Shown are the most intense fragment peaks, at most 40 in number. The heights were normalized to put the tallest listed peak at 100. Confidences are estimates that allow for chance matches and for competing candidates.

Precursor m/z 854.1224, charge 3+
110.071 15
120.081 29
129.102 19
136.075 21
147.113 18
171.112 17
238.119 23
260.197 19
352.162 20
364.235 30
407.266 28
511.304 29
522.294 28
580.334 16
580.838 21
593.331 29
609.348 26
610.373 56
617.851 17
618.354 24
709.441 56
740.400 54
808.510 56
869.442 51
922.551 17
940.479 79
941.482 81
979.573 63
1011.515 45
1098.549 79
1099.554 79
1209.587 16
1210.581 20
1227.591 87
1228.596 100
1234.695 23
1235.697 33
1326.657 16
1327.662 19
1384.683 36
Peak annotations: immonium H (110.071), immonium F (120.081), y1-H2O (129.102), y1 (147.113), y2 (260.197), b3 (364.235), y3 (407.266), b4 (511.304), y4 (522.294), b12-H2O^2 (580.334), b12-H2O^2 M+1 (580.838), y5 (593.331), b5 (610.373), b13^2 (617.851), b13^2 M+1 (618.354), b6 (709.441), y6 (740.400), b7 (808.510), y7 (869.442), b9 (922.551), y8 (940.479), y8 M+1 (941.482), b10 (979.573), y9 (1011.515), y10 (1098.549), y10 M+1 (1099.554), y11-H2O (1209.587), y11-H2O M+1 (1210.581), y11 (1227.591), y11 M+1 (1228.596), b13 (1234.695), b13 M+1 (1235.697), y12 (1326.657), y12 M+1 (1327.662)
Possible sequences:
- LLHFVVVGGGPTGVESAAEFADFIK, probability 0.99
Modified residues: none | Monoisotopic mass: 2559.3373 Da | Precursor error: +3.1 ppm | Bonds covered: 19 of 24 | Source protein: NADH:ubiquinone reductase (non-electrogenic) (TGME49_288830, S8EWS1) | Organism: Toxoplasma gondii | Neutral mass: 2559.345 Da | Residues the ladder does not order: L1-H3, P11-G13

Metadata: The analysed material came from Toxoplasma gondii ME49. Recorded for this sample: strain: ME49; extract: in-gel tryptic digest. Proteolysis: trypsin. Instrument: Orbitrap Eclipse.